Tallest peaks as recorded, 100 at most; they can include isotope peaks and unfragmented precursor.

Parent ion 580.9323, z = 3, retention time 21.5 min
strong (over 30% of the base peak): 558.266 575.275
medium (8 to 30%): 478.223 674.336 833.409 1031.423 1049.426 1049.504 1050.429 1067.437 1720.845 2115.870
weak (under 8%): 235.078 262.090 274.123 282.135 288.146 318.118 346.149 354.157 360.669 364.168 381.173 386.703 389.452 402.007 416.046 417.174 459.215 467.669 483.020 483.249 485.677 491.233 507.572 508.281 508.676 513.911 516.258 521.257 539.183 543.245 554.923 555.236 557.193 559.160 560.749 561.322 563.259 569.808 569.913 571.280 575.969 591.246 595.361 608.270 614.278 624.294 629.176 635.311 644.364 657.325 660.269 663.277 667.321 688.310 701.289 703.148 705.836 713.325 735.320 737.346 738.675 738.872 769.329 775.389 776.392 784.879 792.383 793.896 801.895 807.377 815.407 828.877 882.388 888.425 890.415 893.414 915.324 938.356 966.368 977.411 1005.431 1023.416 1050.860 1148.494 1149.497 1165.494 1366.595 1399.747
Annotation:
m/z 478.223: y4
m/z 575.275: y5 +P
m/z 288.146: y5++
m/z 674.336: y6 +V
m/z 775.389: y7 +T
m/z 890.415: y8 +D
m/z 1005.431: y9 +D
m/z 608.270: b5
m/z 966.368: b8 +QDD
m/z 1067.437: b9 +T
m/z 657.325: y6-NH3
m/z 591.246: b5-NH3
m/z 417.174: b7-H2O++
m/z 1049.426: b9-H2O
m/z 1148.494: b10-H2O
m/z 776.392: y7 M+1
m/z 1050.429: b9-H2O M+1
m/z 1149.497: b10-H2O M+1
Match: ENHLNQDDTVPESSR (almost certain, 99%)
Modified residues: none
Share of listed intensity explained: 40%
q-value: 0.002
Protein: Periplakin (PPL, O60437)
Residues: 632-646
Protein's organism: Homo sapiens

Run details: The sample under study is from Homo sapiens. The sample: material: esophageal biopsy. Enzyme used for proteolysis: trypsin. Instrument for these spectra: timsTOF Pro 2.